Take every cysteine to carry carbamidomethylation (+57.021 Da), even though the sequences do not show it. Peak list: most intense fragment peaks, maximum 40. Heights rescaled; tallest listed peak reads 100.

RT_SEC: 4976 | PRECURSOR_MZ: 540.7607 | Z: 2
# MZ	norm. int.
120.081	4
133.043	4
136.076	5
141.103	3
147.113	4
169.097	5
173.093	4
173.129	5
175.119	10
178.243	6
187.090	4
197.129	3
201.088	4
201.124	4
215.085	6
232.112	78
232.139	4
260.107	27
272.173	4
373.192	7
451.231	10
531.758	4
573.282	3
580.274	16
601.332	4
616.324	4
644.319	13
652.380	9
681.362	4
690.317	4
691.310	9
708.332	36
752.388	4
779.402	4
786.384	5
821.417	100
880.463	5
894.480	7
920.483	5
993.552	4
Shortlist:
1) CVLQEFER | 99%
Mass error: -0.1 ppm; Intensity explained: 71%; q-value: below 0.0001; Source protein: ATP-dependent RNA helicase glh-1 (glh-1, P34689); Position in protein: 568-575; Protein's organism: Caenorhabditis elegans; Stretches of unproven order: F6-E7
Explained peaks:
- 821.417: y6
- 232.112: a2
- 708.332: y5
- 260.107: b2
- 580.274: y4
- 451.231: y3
- 175.119: y1
- 691.310: y5-NH3
- 373.192: b3
- 920.483: y7
- 531.758: precursor-H2O²⁺
- 133.043: a1
- 120.081: immonium F
- 690.317: y5-H2O

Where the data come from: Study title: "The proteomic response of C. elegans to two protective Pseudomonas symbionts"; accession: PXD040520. The origin of the sample is Caenorhabditis elegans. The sample: material: whole body; genotype: wild type; treatment: Escherichia coli OP50 (control); time: 12 h post L4 (young adult); medium: peptone-free medium plates. Digestion was done with trypsin. Mass spectrometer: Orbitrap Fusion Lumos. Fragmentation method: HCD.